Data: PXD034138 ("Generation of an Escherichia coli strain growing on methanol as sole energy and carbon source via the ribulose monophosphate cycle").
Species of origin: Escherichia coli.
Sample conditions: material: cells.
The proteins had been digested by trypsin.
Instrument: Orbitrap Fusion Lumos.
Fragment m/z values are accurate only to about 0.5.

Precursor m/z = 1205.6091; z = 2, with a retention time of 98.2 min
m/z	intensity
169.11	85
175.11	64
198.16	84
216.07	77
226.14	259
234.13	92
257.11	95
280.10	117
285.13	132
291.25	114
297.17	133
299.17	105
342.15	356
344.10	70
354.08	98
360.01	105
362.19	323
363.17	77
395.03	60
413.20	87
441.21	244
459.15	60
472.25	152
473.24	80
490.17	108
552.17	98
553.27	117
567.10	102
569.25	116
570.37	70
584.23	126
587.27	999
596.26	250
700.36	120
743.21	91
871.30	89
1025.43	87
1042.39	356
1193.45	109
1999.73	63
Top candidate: [+43.0058]-SQTVHFQGNPVTVANSIPQAGSK [0.65]; else anything else [0.35]
Observed mass: 2409.204 Da
Matched peaks:
m/z 216.07: y2-H2O
m/z 234.13: y2
m/z 291.25: y3
m/z 342.15: b3-H2O
m/z 344.10: y4-H2O
m/z 360.01: b3
m/z 362.19: y4
m/z 363.17: y4 13C
m/z 441.21: b4-H2O
m/z 459.15: b4
m/z 472.25: y5-H2O
m/z 490.17: y5
m/z 569.25: y6-H2O
m/z 587.27: y6
m/z 596.26: b5
m/z 700.36: y7
m/z 743.21: b6
m/z 871.30: b7
m/z 1025.43: b9-NH3
m/z 1042.39: b9